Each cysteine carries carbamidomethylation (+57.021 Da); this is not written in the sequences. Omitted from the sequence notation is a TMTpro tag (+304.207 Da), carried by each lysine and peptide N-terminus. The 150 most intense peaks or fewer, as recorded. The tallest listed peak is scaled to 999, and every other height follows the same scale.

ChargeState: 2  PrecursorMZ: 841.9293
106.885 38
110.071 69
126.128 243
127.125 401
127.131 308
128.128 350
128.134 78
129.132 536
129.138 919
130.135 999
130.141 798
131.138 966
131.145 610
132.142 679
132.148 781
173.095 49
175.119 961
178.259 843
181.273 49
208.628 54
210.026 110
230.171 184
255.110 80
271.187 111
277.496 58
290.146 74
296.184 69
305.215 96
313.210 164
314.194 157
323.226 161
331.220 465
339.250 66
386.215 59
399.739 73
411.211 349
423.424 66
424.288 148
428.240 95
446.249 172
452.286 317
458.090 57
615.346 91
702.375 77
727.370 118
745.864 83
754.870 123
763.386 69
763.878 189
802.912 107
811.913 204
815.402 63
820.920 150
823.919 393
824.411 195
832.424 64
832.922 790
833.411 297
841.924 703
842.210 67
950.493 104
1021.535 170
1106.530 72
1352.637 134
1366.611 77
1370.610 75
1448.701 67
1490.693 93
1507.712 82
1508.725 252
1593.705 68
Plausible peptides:
1. FYSTFATDDRR | 99%
Mods: only the fixed ones
Elemental formula: C69[13C]7H112N18[15N]2O23
Explained intensity: 73%
Backbone bonds with an ion: 8 of 10
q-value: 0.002
Protein match: Enoyl-CoA hydratase, mitochondrial (Echs1, Q8BH95)
Residues: 263-273
Taxon: Mus musculus
Precursor neutral mass: 1681.844 Da
Specificity: one end was not made by the enzyme
Order taken from the database: T4-F5, T7-D8
Ion assignments:
ion	m/z
y1 +R	175.119
y2 +R	331.220
y3 +D	446.249
b1 +F	452.286
b2 +Y	615.346
b3 +S	702.375
b5 +TF	950.493
b6 +A	1021.535
b9 +TDD	1352.637
b10 +R	1508.725
b10++	754.870
y2-H2O	313.210
y2-NH3	314.194
y3-H2O	428.240
b10-H2O++	745.864
a1	424.288
parent-H2O++	832.922
parent-NH3++	833.411
parent++	841.924
whole tag	305.215
tag reporter	126.128
tag reporter	127.125
tag reporter	127.131
tag reporter	128.128
tag reporter	128.134
tag reporter	129.132
tag reporter	129.138
tag reporter	130.135
tag reporter	130.141
tag reporter	131.138
tag reporter	131.145
tag reporter	132.142
tag reporter	132.148

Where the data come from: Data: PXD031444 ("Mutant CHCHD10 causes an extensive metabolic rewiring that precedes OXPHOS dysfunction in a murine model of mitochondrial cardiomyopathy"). Sampled organism(s): Mus musculus. The sample: material: heart. The protease here was trypsin. The instrument in this experiment was Orbitrap Fusion Lumos; ions were fragmented by HCD.